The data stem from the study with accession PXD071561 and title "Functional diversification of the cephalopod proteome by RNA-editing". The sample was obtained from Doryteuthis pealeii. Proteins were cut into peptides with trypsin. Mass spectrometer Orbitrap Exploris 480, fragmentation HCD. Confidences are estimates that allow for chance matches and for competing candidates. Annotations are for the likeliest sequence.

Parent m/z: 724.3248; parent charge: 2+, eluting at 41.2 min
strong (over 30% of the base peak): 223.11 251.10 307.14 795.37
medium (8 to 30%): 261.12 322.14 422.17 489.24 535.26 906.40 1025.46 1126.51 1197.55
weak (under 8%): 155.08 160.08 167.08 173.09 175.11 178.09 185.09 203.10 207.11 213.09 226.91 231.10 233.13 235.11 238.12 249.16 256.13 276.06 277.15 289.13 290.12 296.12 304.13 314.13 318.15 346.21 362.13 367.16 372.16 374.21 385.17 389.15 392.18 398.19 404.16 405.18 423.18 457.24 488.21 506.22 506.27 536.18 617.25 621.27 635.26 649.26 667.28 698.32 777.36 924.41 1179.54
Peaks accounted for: y2 307.14; y3 422.17; y4 535.26; y5 698.32; y6 795.37; y6²⁺ 398.19; y7 924.41; y8 1025.46; y9 1126.51; y10 1197.55; b2 251.10; b3 322.14; y2-H2O 289.13; y2-NH3 290.12; y3-H2O 404.16; y6-H2O 777.36; y7-H2O 906.40; y10-H2O 1179.54; b3-H2O 304.13; b4-H2O 405.18; b5-H2O 506.22; b6-H2O 635.26; a2 223.11; int(AT-H2O) 155.08; int(AT) 173.09; int(TT-CO) 175.11; int(TT-H2O) 185.09; int(TT) 203.10; int(YA-CO) 207.11; int(TE-H2O) 213.09; int(TE) 231.10; int(PY-CO) 233.13; int(YA) 235.11; int(YI-CO) 249.16; int(PY) 261.12; int(DC(cam)) 276.06; int(YI) 277.15; int(PYI) 374.21; int(IDC(cam)) 389.15; int(YID) 392.18; int(PYID) 489.24; int(PYIDC(cam)) 649.26
Peptide call: SYATTEPYIDC(cam)K
Confidence in the match: confident, 99%
Not ruled out: -
Calculated monoisotopic mass: 1446.6337 Da
Precursor error: +0.9 ppm
Share of listed intensity explained: 90%
Cleavages seen: 9 of 11
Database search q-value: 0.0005
Order not fixed by the main ion series: S1-Y2, C11-K12